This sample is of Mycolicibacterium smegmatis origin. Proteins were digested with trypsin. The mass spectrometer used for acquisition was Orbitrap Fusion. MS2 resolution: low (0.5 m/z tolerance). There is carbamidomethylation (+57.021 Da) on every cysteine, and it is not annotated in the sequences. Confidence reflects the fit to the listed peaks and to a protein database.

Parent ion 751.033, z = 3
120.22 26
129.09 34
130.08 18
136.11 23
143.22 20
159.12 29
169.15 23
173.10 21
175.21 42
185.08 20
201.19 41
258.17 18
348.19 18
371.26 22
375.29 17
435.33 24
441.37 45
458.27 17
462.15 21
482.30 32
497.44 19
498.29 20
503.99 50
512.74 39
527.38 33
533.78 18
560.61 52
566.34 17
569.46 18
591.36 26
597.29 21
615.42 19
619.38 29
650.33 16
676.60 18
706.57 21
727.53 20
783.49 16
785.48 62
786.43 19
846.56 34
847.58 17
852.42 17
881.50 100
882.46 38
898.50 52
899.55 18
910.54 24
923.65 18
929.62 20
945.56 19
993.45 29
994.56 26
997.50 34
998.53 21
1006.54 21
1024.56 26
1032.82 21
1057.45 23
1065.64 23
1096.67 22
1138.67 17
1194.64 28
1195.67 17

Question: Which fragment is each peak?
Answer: 175.21: y(1); 435.33: y(3); 591.36: y(5); 910.54: y(8); 1057.45: y(9); 566.34: b(6); 348.19: b(7)^2; 881.50: b(9); 441.37: b(9)^2; 1065.64: b(11); 1194.64: b(12); 143.22: a(2); 120.22: F immonium; 882.46: b(9) isotope; 1195.67: b(12) isotope

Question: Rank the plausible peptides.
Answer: LGRPAAEADLAEFGM[Oxidation]DGVLM[Oxidation]R
Conf.: very high

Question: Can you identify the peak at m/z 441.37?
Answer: Peak m/z 441.37 -> b(9)^2: the first 9 residues (LGRPAAEAD), charge 2+.

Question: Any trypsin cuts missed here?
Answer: No site was missed.